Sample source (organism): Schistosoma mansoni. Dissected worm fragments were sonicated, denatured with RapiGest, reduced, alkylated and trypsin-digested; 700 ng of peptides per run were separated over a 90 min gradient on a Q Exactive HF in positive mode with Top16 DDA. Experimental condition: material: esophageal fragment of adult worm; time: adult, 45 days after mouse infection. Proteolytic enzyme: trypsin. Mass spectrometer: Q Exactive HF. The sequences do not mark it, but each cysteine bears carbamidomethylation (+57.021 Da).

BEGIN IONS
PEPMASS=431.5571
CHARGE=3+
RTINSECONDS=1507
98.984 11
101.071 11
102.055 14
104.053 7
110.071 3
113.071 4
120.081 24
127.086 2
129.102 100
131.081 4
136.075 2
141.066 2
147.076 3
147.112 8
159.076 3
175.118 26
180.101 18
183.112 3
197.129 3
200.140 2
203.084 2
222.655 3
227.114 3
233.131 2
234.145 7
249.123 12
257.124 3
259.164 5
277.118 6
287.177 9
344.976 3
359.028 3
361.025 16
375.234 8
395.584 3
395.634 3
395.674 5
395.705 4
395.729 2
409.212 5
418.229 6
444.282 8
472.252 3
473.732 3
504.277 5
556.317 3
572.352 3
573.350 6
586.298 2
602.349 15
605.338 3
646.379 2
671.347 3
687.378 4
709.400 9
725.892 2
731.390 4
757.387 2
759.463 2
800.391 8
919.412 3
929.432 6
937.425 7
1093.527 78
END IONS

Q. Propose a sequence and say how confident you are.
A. AKFEEDEIRR (almost certain)

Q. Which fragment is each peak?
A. 1093.527 = y8; 175.118 = y1; 120.081 = immonium F; 102.055 = immonium E; 287.177 = y4++; 800.391 = y6-NH3; 929.432 = y7-NH3; 573.350 = y4; 409.212 = y6++; 222.655 = y3++; 473.732 = y7++; 671.347 = y5-NH3; 556.317 = y4-NH3; 183.112 = b2-NH3; 200.140 = b2

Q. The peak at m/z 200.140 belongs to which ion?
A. The peak at m/z 200.140 belongs to b2, i.e. the first 2 residues (AK), charge 1+.

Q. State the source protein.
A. Ubx6(Yeast)-related (G4VBJ2), residues 152 to 161.

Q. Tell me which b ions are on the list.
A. b2.

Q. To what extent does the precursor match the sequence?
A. Error -2.0 ppm vs. calculated m/z 431.5580.